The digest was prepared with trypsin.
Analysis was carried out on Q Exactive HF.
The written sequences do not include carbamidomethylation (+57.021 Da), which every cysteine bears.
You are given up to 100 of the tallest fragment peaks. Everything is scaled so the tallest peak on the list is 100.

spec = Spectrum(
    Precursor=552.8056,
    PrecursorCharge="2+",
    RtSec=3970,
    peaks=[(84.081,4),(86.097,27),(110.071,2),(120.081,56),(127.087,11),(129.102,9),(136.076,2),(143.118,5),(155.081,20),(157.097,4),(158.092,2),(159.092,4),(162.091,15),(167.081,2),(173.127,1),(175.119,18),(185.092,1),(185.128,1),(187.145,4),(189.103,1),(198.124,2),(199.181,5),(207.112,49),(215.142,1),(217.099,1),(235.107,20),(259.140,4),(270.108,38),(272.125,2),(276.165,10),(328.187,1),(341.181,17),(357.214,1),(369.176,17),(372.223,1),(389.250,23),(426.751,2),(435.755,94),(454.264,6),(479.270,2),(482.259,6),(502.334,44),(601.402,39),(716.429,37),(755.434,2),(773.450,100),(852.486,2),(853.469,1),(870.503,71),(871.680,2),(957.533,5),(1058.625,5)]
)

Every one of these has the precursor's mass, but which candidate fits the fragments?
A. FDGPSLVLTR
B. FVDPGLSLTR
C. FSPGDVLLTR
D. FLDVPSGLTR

Answer C: FSPGDVLLTR. b and y ion matches: 6 for A, 6 for B, 12 for C and 5 for D.

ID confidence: 99%
Fragment assignments:
175.119 → y1+
276.165 → y2+
389.250 → y3+
502.334 → y4+
601.402 → y5+
716.429 → y6+
773.450 → y7+
870.503 → y8+
435.755 → y8++
957.533 → y9+
479.270 → y9++
235.107 → b2+
158.092 → y1-NH3+
259.140 → y2-NH3+
372.223 → y3-NH3+
755.434 → y7-H2O+
852.486 → y8-H2O+
853.469 → y8-NH3+
426.751 → y8-H2O++
217.099 → b2-H2O+
207.112 → a2+
127.087 → int PG-CO
155.081 → int PG
157.097 → int SP-CO
167.081 → int SP-H2O
185.092 → int SP
270.108 → int PGD
272.125 → int GDV
328.187 → int DVL
369.176 → int PGDV
482.259 → int PGDVL
86.097 → imm. L/I
120.081 → imm. F